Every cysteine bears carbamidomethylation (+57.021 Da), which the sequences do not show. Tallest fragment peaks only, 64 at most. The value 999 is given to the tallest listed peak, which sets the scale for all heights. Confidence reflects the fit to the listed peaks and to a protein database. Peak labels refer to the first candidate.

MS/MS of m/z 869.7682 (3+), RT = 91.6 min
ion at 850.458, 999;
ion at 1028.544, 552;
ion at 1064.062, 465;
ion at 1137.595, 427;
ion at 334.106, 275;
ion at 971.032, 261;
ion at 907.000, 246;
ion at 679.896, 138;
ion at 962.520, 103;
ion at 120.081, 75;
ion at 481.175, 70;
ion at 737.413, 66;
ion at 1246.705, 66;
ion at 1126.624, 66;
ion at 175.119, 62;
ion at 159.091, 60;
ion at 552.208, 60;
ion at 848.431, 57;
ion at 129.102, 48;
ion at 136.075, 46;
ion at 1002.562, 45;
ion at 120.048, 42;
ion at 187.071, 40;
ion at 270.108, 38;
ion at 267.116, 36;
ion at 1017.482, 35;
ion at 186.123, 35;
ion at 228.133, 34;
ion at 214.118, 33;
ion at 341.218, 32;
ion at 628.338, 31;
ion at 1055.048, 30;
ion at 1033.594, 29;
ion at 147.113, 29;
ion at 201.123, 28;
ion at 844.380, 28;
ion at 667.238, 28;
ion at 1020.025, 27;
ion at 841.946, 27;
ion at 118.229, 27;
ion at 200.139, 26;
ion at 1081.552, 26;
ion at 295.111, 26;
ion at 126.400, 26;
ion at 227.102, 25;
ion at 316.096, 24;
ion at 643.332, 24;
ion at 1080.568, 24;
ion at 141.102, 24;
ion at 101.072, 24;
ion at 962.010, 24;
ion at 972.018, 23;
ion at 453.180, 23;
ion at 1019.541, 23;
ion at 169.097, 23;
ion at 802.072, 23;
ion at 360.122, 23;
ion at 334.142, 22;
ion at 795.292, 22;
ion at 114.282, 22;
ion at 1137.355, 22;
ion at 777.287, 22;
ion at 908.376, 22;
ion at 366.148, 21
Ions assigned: 175.12: y1, 1002.56: y10, 679.90: y13(2+), 737.41: y14(2+), 850.46: y16(2+), 907.00: y17(2+), 971.03: y18(2+), 1028.54: y19(2+), 1064.06: y20(2+), 1137.60: y21(2+), 187.07: b2, 334.11: b3, 481.18: b4, 552.21: b5, 667.24: b6, 795.29: b7, 908.38: b8, 841.95: y16-17(2+), 962.52: y18-17(2+), 1019.54: y19-18(2+), 1020.03: y19-17(2+), 1055.05: y20-18(2+), 270.11: b3-64, 316.10: b3-18, 777.29: b7-18, 844.38: b8-64, 453.18: a4, 848.43: parent-64(3+), 201.12: int LS, 214.12: int VGG, 227.10: int PE, 267.12: int M[Oxidation]F-28, 295.11: int M[Oxidation]F, 366.15: int AM[Oxidation]F, 101.07: imm(Q), 120.08: imm(F), 136.08: imm(Y)
Interpretation: DAM[Oxidation]FADQLPEDLSRPLYLVGGGAR (90%)
PTMs: oxidation on M3
Chemical formula: C114H179N31O37S
Bonds covered: 11 of 23

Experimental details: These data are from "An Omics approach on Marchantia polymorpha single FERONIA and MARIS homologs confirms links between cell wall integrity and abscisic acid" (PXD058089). The biological source of the sample is Marchantia polymorpha. Conditions of this sample: run type: fraction series; material: thallus with rhizoids; pooled conditions: Tak-1, Tak-2, Mpfer-1, Mpmri-1; extract: strong cation exchange fractionation; fraction: SCX fraction 8. Proteolysis: trypsin. The fragmentation method was HCD, and the measurements were made on Q Exactive Plus.